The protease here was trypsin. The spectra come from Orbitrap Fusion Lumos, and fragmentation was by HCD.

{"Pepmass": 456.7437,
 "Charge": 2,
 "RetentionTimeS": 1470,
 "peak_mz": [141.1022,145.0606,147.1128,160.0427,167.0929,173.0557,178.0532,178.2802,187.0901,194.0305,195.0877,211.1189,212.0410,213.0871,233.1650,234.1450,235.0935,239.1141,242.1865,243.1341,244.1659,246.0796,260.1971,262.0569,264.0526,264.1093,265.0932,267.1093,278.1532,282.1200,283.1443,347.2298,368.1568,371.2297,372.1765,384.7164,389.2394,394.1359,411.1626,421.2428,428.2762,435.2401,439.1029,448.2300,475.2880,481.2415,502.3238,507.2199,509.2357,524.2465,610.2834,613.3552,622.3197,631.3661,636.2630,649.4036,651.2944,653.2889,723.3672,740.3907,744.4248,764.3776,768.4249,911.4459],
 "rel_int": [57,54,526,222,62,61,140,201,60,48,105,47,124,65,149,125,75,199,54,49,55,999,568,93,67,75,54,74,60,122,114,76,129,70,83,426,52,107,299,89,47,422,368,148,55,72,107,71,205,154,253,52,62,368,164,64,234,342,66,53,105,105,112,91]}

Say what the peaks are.
147.1128: y1+ +K, 260.1971: y2+ +I, 389.2394: y3+ +E, 502.3238: y4+ +I, 631.3661: y5+ +E, 768.4249: y6+ +H, 384.7164: y6++, 145.0606: b1+ +[+43.0058]-T, 282.1200: b2+ +H, 411.1626: b3+ +E, 524.2465: b4+ +I, 653.2889: b5+ +E, 242.1865: y2-H2O+, 371.2297: y3-H2O+, 613.3552: y5-H2O+, 264.1093: b2-H2O+, 448.2300: p-NH3++, 372.1765: internal EIE, 509.2357: internal HEIE

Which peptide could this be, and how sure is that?
[+43.0058]-THEIEIK (0.90)

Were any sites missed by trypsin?
No missed sites.

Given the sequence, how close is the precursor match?
Error +1.8 ppm vs. calculated m/z 456.7429.

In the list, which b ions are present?
b1, b2, b3, b4 and b5.